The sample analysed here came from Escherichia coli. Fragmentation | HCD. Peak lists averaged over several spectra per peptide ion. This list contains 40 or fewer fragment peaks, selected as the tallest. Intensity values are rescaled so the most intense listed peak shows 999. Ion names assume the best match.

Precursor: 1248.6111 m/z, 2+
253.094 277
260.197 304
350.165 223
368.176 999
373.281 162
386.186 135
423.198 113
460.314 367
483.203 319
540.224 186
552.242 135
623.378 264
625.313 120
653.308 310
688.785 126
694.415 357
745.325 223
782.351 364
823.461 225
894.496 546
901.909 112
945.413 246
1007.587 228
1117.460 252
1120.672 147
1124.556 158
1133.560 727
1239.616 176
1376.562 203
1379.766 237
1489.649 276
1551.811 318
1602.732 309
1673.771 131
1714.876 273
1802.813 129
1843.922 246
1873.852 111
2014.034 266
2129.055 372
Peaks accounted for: 260.197 = y2+, 373.281 = y3+, 460.314 = y4+, 623.378 = y5+, 694.415 = y6+, 823.461 = y7+, 894.496 = y8+, 1007.587 = y9+, 1120.672 = y10+, 1379.766 = y12+, 1551.811 = y14+, 1714.876 = y15+, 1843.922 = y16+, 2014.034 = y18+, 2129.055 = y19+, 1133.560 = y20++, 368.176 = b3+, 483.203 = b4+, 540.224 = b5+, 653.308 = b6+, 782.351 = b7+, 945.413 = b8+, 1117.460 = b10+, 1376.562 = b12+, 688.785 = b12++, 1489.649 = b13+, 745.325 = b13++, 1602.732 = b14+, 1673.771 = b15+, 1802.813 = b16+, 901.909 = b16++, 1873.852 = b17+, 1124.556 = y20-H2O++, 350.165 = b3-H2O+, 625.313 = a6+, 1239.616 = precursor-H2O++, 253.094 = int HN[Deamidated], 423.198 = int HN[Deamidated]GI
Top candidate: MVHN[Deamidated]GIEYGDMQLIAEAYSLLK
Probability: 99%
Elemental formula: C111H174N26O35S2 | Calculated mass: 2495.2076 Da | Backbone bonds with an ion: 17 of 21 | Order not fixed by the main ion series: M1-V2, G9-D10, M11-Q12, L21-K22